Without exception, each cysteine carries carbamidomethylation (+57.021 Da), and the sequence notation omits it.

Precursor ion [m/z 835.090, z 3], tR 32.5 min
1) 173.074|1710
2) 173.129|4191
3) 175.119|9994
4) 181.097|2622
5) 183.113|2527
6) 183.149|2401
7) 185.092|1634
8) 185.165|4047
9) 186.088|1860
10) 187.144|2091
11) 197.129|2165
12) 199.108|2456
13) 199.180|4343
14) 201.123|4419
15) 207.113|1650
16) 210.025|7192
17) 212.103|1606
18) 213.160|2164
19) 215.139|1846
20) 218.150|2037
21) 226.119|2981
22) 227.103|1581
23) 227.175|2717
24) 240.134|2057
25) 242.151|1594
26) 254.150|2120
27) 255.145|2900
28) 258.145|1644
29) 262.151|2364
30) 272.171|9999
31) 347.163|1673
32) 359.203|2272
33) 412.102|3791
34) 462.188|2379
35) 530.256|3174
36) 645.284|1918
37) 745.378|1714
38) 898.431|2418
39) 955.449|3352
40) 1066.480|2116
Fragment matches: 175.119 [y1] | 272.171 [y2] | 530.256 [y4] | 645.284 [y5] | 898.431 [y8] | 955.449 [y9] | 255.145 [y2-NH3] | 1066.480 [y10-NH3] | 212.103 [internal GPG] | 240.134 [internal LGS-H2O] | 254.150 [internal PGV] | 258.145 [internal LGS]
ID: SDKQQLGSVIYSIQGPGVDEEPR with an M+1 precursor 0.90
Share of listed intensity explained: 37% | Backbone bonds with an ion: 6 of 22 | Species: Homo sapiens

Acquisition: Species of origin: Homo sapiens. Experimental condition: material: urinary exosomes. The protease here was trypsin. These are HCD spectra.